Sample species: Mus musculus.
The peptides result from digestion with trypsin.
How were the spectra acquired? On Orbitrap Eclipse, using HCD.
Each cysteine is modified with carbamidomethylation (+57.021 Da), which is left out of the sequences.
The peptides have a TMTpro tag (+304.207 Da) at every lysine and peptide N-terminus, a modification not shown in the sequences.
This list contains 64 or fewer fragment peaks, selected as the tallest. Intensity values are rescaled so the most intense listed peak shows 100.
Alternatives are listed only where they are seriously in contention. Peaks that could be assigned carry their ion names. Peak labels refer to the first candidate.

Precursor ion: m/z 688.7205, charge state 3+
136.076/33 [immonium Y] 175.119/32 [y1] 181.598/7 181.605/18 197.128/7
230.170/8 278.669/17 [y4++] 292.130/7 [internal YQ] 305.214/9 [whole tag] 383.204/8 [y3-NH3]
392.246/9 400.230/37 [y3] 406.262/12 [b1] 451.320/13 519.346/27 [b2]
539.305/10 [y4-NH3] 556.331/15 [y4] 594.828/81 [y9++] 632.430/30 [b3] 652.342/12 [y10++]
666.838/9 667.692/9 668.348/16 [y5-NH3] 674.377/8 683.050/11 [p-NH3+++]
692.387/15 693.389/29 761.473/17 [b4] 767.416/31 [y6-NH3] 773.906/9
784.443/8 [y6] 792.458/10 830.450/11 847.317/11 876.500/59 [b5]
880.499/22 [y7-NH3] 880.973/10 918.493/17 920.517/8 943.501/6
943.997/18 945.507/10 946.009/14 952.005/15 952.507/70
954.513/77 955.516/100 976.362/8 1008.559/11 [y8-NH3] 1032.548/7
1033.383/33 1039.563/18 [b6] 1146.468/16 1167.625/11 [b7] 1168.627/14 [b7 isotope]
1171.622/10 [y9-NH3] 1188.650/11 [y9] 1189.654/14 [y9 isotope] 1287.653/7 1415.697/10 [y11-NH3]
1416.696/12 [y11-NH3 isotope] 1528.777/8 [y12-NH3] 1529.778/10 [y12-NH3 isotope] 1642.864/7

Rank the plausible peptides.
- TLLEDYQIVERPQR 99%

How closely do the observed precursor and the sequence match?
Against the calculated m/z of 688.7185, the error is +2.9 ppm.